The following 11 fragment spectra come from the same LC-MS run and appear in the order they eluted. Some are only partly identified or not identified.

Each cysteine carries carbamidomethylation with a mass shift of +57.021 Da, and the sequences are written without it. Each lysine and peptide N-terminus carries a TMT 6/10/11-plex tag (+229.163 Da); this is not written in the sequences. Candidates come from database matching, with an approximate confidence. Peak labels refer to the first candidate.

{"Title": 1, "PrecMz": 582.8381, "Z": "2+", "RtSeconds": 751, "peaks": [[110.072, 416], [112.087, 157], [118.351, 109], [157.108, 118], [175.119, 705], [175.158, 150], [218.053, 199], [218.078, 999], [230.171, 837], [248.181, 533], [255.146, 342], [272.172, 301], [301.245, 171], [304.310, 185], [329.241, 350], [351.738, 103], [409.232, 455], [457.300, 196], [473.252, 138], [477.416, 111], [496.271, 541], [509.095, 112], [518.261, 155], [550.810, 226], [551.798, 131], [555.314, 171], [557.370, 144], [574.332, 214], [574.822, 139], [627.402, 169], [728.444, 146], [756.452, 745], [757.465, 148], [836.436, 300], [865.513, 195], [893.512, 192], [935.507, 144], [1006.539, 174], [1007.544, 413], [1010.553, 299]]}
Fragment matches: y1 +R 175.119; y2 +P 272.172; y3 +H 409.232; y7 836.436; b1 +V 329.241; b2 +Q 457.300; b4 +VA 627.402; b5 +E 756.452; b6 +H 893.512; y1-18 157.108; y2-17 255.146; a1 301.245; a6 865.513; precursor-17^2+ 574.332; immonium H 110.072; immonium R-17 112.087; cleaved tag 230.171
Peptide call: VQVAEHPR
Probability: 99%
Mods: only the fixed ones | Formula: C48[13C]4H86N15[15N]O14 | Bonds covered: 6 of 7 | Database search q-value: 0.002 | Protein: N-acetylgalactosamine kinase (Galk2, Q5XIG6) | Taxon: Rattus norvegicus | Observed mass: 1163.662 Da | Stretches of unproven order: V3-A4

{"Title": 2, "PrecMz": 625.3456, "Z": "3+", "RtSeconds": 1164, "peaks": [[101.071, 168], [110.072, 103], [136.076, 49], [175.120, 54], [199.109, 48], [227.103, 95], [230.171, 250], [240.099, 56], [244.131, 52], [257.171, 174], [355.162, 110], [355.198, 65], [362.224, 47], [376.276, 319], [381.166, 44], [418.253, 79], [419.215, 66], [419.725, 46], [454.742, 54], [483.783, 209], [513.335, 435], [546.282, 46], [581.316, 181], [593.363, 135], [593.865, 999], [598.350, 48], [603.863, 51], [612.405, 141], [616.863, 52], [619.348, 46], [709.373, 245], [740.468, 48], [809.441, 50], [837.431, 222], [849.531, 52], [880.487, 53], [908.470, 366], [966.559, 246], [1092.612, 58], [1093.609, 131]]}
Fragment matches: y1 +K 376.276; y2 +H 513.335; y2^2+ 257.171; y3 +V 612.405; y4 +Q 740.468; y6 +PE 966.559; y6^2+ 483.783; b2 +TS 418.253; b3 +Y 581.316; b4 +Q 709.373; b5 +Q 837.431; b6 +A 908.470; y4-17^2+ 362.224; a5 809.441; precursor-18^3+ 619.348; internal PE-28 199.109; internal PE 227.103; internal PEQ 355.162; immonium Q 101.071; immonium H 110.072; immonium Y 136.076; cleaved tag 230.171
Peptide call: TSYQQAPEQVHK
Probability: 99%
Mods: only the fixed ones | Formula: C77[13C]8H134N20[15N]2O25 | Bonds covered: 9 of 11 | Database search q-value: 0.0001 | Protein: Cholinephosphotransferase 1 (Chpt1, Q66H21) | Taxon: Rattus norvegicus | Observed mass: 1873.015 Da | Stretches of unproven order: T1-S2, P7-E8

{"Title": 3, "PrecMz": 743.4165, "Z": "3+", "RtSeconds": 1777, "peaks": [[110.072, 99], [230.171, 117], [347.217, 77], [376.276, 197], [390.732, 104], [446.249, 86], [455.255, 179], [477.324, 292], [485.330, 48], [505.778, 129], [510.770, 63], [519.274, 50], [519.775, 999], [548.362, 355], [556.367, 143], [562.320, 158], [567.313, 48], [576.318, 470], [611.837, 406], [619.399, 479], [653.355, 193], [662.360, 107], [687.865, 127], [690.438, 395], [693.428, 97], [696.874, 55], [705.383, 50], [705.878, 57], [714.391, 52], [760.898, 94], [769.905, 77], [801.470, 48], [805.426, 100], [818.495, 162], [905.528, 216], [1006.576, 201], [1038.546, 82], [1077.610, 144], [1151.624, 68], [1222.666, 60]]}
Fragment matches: y1 +K 376.276; y2 +T 477.324; y3 +A 548.362; y4 +A 619.399; y5 +A 690.438; y6 +Q 818.495; y7 +S 905.528; y8 +T 1006.576; y9 +A 1077.610; b3 +AAL 485.330; b4 +A 556.367; b5 +H 693.428; b5^2+ 347.217; b6^2+ +S 390.732; b7^2+ +E 455.255; b8 +E 1038.546; b8^2+ 519.775; b9 +I 1151.624; b9^2+ 576.318; b10 +A 1222.666; b10^2+ 611.837; b11^2+ +T 662.360; b12^2+ +S 705.878; b13^2+ +Q 769.905; b14^2+ +A 805.426; y6-17 801.470; b7-18^2+ 446.249; b8-18^2+ 510.770; b9-18^2+ 567.313; b11-18^2+ 653.355; b12-18^2+ 696.874; b13-18^2+ 760.898; immonium H 110.072; cleaved tag 230.171
Peptide call: AALAHSEEIATSQAAATK
Probability: 99%
Mods: only the fixed ones | Formula: C90[13C]8H164N24[15N]2O32 | Bonds covered: 15 of 17 | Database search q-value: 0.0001 | Observed mass: 2227.228 Da | Stretches of unproven order: A1-L3

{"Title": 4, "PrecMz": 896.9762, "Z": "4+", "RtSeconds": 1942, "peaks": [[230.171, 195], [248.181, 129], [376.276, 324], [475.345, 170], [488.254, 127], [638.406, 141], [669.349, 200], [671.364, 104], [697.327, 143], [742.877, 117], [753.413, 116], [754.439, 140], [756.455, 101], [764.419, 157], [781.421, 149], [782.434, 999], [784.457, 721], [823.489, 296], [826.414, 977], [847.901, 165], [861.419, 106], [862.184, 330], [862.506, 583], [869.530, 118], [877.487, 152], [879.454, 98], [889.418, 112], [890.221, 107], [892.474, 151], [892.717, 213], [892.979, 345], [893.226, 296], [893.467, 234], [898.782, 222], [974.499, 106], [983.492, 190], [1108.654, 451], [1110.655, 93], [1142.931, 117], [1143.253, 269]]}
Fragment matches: y1 +K 376.276; y2 +V 475.345; y3 +Y 638.406; y5 +GQ 823.489; y8 +ATI 1108.654; b2 +EE 488.254; b6 861.419; b7 +L 974.499; b12^2+ 742.877; b22^3+ 826.414; precursor-18^4+ 892.474; precursor-17^4+ 892.717; cleaved tag 230.171
Peptide call: EEASSQLPGAERPGRPASSPQDATIGQYVK
Probability: 90%
Mods: only the fixed ones | Formula: C148[13C]8H252N42[15N]2O52 | Bonds covered: 9 of 29 | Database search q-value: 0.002 | Protein: KN motif and ankyrin repeat domains 4 (Kank4, D4A6X3) | Taxon: Rattus norvegicus | Observed mass: 3583.876 Da | Stretches of unproven order: E1-E2, A3-Q6, P8-R12, P13-D22, A23-I25, G26-Q27

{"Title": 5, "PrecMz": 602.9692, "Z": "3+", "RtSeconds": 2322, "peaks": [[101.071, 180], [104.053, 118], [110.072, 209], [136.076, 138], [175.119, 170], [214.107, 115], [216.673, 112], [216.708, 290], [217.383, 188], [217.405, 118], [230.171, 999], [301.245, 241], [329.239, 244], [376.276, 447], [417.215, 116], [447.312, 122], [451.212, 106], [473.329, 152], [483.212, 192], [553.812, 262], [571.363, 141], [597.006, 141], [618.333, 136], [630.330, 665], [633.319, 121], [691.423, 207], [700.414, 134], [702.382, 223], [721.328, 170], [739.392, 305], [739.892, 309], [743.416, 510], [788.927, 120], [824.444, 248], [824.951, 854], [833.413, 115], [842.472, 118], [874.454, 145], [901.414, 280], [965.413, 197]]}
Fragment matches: y1 +R 175.119; y6 721.328; y8 +PM[Oxidation] 965.413; y8^2+ 483.212; b4 630.330; b5 +L 743.416; b6 +V 842.472; y8-64 901.414; y8-64^2+ 451.212; immonium M 104.053; cleaved tag 230.171
Peptide call: TSPDLVPM[Oxidation]GDWTSR
Probability: 90%
Mods: oxidation on M8 | Formula: C75[13C]4H124N19[15N]O26S | Bonds covered: 5 of 13 | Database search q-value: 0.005 | Protein: AP-2 complex subunit alpha-2 (Ap2a2, P18484) | Taxon: Rattus norvegicus | Observed mass: 1805.886 Da | Stretches of unproven order: T1-D4, P7-M8, G9-S13

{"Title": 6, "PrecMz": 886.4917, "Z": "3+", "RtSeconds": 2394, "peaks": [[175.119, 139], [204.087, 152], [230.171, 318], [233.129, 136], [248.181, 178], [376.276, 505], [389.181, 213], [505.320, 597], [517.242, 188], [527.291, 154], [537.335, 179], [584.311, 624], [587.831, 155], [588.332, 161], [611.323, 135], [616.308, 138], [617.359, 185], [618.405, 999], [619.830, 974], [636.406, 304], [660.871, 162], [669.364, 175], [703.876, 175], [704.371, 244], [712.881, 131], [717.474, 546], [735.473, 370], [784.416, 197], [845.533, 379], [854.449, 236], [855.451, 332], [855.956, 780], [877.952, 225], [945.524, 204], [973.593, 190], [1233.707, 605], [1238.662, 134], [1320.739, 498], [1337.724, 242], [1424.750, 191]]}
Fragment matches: y1 +K 376.276; y2 +E 505.320; y3 +I 618.405; y4 +V 717.474; y5 +Q 845.533; y6 +Q 973.593; y8 +PY 1233.707; y8^2+ 617.359; y9 +S 1320.739; y9^2+ 660.871; b3 +LGH 537.335; b4 +V 636.406; b5 +V 735.473; b8^2+ +M[Oxidation]GN 527.291; b9^2+ +N 584.311; b10 +A 1238.662; b10^2+ 619.830; b11 +V 1337.724; b11^2+ 669.364; b12 +S 1424.750; b12^2+ 712.881; b10-17^2+ 611.323; b12-18^2+ 703.876; b12-17^2+ 704.371; internal PYQ 389.181; internal PYQQ 517.242; internal PYQQV 616.308; cleaved tag 230.171
Peptide call: LGHVVM[Oxidation]GNNAVSPYQQVIEK
Probability: 99%
Mods: oxidation on M6 | Formula: C112[13C]8H195N29[15N]2O34S | Bonds covered: 14 of 19 | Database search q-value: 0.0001 | Observed mass: 2656.453 Da | Stretches of unproven order: L1-H3, M6-N8, P13-Y14

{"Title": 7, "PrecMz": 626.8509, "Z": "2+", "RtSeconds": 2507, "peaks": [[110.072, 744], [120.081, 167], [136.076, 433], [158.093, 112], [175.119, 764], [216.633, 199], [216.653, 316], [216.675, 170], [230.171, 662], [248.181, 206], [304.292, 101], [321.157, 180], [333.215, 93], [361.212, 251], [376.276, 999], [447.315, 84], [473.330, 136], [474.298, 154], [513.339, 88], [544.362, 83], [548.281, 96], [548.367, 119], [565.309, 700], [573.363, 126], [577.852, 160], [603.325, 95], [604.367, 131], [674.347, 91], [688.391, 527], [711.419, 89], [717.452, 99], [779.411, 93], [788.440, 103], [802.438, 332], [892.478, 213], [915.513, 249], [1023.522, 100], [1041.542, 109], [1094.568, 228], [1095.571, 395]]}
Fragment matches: y1 +R 175.119; y4 +NLY 565.309; y6 +VD 779.411; y7 +L 892.478; b1 +M 361.212; b2 +L 474.298; b3 +V 573.363; b4 +D 688.391; b5 +N 802.438; b6 +L 915.513; y1-17 158.093; y2-17 321.157; y4-17 548.281; a1 333.215; immonium Y 136.076; cleaved tag 230.171
Peptide call: MLVDNLYR
Probability: 99%
Mods: only the fixed ones | Formula: C53[13C]4H94N13[15N]O15S | Bonds covered: 7 of 7 | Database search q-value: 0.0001 | Protein: Torsin-3A (Tor3a, Q5M936) | Taxon: Rattus norvegicus | Observed mass: 1251.687 Da | Stretches of unproven order: none

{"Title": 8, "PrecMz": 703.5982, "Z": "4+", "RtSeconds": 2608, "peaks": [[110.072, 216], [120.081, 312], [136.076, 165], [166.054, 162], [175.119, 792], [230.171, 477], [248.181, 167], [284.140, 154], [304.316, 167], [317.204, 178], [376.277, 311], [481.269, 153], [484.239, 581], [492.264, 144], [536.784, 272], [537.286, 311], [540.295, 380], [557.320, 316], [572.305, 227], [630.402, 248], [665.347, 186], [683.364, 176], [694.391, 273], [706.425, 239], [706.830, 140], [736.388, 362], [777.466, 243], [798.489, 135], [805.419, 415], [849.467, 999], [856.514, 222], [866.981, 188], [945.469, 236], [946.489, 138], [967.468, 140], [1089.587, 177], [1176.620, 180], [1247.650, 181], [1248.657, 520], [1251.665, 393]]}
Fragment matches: y1 +R 175.119; y6 706.425; y7 +A 777.466; b6 945.469; b11-18^2+ 706.830; immonium H 110.072; immonium Y 136.076; cleaved tag 230.171
Peptide call: YNAHMVPEDGSLTCTEAGVYVLR
Probability: 60%
Observed mass: 2810.364 Da
Probable second peptide in the scan: SGYQALPWVR/2 at m/z 703.39, with b3 537.286; y4 557.320; b4 665.347; b5 736.388; b6 849.467; y9 1089.587

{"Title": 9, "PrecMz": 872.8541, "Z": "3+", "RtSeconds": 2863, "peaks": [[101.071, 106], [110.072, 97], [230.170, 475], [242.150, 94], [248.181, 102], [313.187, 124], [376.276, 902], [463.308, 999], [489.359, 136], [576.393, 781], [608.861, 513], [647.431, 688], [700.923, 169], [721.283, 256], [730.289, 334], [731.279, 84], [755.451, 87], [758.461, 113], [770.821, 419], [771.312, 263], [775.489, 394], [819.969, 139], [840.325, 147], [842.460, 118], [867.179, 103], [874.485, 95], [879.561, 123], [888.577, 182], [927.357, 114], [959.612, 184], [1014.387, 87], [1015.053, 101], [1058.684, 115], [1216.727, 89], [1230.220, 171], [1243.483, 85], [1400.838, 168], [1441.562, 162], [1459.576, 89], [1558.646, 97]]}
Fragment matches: y1 +K 376.276; y2 +L 489.359; y5 +YQV 879.561; y10 1400.838; y10^2+ 700.923; b7 1216.727; b7^2+ 608.861; b10^2+ +PPV 755.451; b11^2+ +E 819.969; b14^2+ +VYQ 1015.053; precursor-17^3+ 867.179; immonium Q 101.071; cleaved tag 230.170
Peptide call: AEQMGLKPPVEVYQVLK
Probability: 90%
Mods: only the fixed ones | Formula: C112[13C]12H205N24[15N]3O31S | Bonds covered: 7 of 16 | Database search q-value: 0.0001 | Protein: Polymerase (DNA-directed), delta 4, isoform CRA_a (Pold4, A6HYW3) | Taxon: Rattus norvegicus | Observed mass: 2615.540 Da | Stretches of unproven order: A1-K7, P8-V10, Y13-Q14

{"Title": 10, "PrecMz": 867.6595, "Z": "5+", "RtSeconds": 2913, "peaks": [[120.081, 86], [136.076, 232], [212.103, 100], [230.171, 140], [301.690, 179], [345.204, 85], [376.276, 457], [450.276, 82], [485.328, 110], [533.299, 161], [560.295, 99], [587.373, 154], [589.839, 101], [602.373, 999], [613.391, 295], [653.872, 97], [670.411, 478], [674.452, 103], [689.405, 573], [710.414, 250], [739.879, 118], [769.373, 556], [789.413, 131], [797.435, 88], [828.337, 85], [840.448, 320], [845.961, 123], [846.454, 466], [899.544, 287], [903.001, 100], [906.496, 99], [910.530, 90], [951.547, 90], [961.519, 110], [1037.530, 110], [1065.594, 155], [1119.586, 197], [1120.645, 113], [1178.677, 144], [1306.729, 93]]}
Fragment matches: y1 +K 376.276; y3 +PE 602.373; y3^2+ 301.690; y4 +S 689.405; y4^2+ 345.204; y6 +PL 899.544; y6^2+ 450.276; b3 +LAA 485.328; b4 +Q 613.391; b5 +G 670.411; b8 +PPS 951.547; b10 +GG 1065.594; b11 +L 1178.677; b12 +Q 1306.729; internal NP 212.103; immonium Y 136.076; cleaved tag 230.171
Peptide call: LAAQGPPSGGLQLEVQPSEEEQQGYILTGNNPLSPEK
Probability: 90%
Mods: only the fixed ones | Formula: C184[13C]8H307N47[15N]2O64 | Bonds covered: 11 of 36 | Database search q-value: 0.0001 | Protein: Receptor-type tyrosine-protein phosphatase N2 (Ptprn2, Q63475) | Taxon: Rattus norvegicus | Observed mass: 4333.261 Da | Stretches of unproven order: L1-A3, P6-S8, L13-N31, P32-L33, P35-E36

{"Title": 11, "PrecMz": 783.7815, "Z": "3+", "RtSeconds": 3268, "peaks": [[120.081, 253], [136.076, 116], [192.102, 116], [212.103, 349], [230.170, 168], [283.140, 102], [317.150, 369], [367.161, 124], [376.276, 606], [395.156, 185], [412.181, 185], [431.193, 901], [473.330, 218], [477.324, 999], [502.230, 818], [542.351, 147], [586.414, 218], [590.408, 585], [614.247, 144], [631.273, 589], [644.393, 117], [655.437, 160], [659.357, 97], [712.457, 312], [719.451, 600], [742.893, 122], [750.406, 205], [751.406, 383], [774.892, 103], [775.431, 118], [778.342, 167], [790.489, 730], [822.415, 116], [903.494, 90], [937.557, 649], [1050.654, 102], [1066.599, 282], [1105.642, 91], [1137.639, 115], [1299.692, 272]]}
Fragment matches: y9 903.494; y13 1299.692; b4 542.351; b5 +L 655.437; b6 +G 712.457; b9 +PLQ 1050.654; cleaved tag 230.170
Peptide call: GAALLGPLQPGELSELASGLAR
Probability: 60%
Observed mass: 2348.323 Da

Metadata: Organism: Rattus norvegicus. Recorded for this sample: material: adenohypophysis; multiplexed conditions: negative control and GnRH (gonadorelin) treated. Digestion enzyme: trypsin. Which instrument and fragmentation? Q Exactive HF and HCD.